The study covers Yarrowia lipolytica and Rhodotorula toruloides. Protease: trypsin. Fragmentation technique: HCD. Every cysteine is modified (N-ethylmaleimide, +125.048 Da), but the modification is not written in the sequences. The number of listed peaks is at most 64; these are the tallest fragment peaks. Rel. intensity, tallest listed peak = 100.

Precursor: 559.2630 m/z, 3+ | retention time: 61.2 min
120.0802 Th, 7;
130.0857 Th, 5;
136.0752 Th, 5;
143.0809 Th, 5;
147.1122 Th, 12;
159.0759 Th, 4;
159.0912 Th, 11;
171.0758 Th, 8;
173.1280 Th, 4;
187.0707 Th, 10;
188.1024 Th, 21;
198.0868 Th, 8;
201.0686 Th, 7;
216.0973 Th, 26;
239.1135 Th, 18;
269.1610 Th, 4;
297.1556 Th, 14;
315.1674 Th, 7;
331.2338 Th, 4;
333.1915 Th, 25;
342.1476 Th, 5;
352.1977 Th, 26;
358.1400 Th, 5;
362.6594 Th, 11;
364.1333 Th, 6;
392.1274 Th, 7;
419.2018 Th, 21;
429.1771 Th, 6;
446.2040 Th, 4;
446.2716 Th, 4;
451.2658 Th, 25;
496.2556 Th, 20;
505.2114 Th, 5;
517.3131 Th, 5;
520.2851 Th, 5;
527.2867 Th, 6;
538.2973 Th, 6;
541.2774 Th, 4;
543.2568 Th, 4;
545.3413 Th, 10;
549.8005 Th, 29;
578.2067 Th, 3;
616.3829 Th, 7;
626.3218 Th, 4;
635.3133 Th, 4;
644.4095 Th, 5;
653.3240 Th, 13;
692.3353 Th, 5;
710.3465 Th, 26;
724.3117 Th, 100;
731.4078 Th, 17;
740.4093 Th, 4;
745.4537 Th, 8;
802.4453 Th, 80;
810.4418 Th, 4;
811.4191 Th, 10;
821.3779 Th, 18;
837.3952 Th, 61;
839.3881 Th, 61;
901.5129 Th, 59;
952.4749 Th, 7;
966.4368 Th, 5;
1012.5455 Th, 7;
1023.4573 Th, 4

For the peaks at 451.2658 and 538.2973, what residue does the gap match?
The residue matching the gap of 87.0315 is serine (S), residue mass 87.0320.

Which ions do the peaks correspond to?
y1-NH3 130.09, imm. Y 136.08, y1 147.11, int. GE-CO 159.08, imm. W 159.09, int. GE 187.07, b2 239.11, y2 333.19, int. IC 342.15, b3 352.20, y4++ 362.66, int. CY-CO 364.13, int. CY 392.13, y5++ 419.20, b4 451.27, y3 496.26, int. ICY 505.21, b5-H2O 520.29, b5 538.30, int. CYW 578.21, b6-H2O 635.31, b6 653.32, b7-H2O 692.34, b7 710.35, y4 724.31, b8-H2O 821.38, y5 837.40, b8 839.39, b9 952.47, y6 966.44, y7 1023.46

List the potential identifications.
THLVSDGEICYWK
Estimated confidence: almost certain
Probable co-eluting peptide: NTVADVWAIK/2 at m/z 558.81, with b2 216.10, b3 315.17, y3 331.23, y4 517.31, y5 616.38, y6 731.41, y7 802.45, y8 901.51